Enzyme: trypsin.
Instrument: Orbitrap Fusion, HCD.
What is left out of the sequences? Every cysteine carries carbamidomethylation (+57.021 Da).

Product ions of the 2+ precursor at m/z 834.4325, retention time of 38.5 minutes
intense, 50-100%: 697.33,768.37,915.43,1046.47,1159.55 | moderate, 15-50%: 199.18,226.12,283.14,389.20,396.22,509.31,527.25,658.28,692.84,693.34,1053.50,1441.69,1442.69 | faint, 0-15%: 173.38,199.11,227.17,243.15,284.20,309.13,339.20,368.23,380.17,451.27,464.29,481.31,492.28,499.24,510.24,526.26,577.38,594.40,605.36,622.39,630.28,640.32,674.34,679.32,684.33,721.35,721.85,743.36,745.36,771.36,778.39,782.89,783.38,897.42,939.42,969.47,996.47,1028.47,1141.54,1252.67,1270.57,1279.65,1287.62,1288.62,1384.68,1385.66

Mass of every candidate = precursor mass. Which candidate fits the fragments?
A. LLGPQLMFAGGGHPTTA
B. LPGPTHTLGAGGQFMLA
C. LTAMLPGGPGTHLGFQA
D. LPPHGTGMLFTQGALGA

Candidate A: LLGPQLMFAGGGHPTTA. Looking at matched b and y ions, we get 17 for A, 0 for B, 0 for C and 1 for D.

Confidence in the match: almost certain
Interpreted peaks: 389.20 (y4), 526.26 (y5), 697.33 (y8), 768.37 (y9), 915.43 (y10), 1046.47 (y11), 1159.55 (y12), 1287.62 (y13), 1384.68 (y14), 692.84 (y14²⁺), 1441.69 (y15), 721.35 (y15²⁺), 227.17 (b2), 284.20 (b3), 509.31 (b5), 622.39 (b6), 1279.65 (b13), 679.32 (y8-H2O), 897.42 (y10-H2O), 1028.47 (y11-H2O), 1141.54 (y12-H2O), 684.33 (y14-NH3²⁺), 492.28 (b5-NH3), 605.36 (b6-NH3), 199.18 (a2), 481.31 (a5), 594.40 (a6), 199.11 (internal-PT), 226.12 (internal-PQ), 283.14 (internal-GPQ), 309.13 (internal-GGGH), 339.20 (internal-PQL), 396.22 (internal-LGPQ), 693.34 (y14²⁺ isotope), 1288.62 (y13 isotope), 1442.69 (y15 isotope)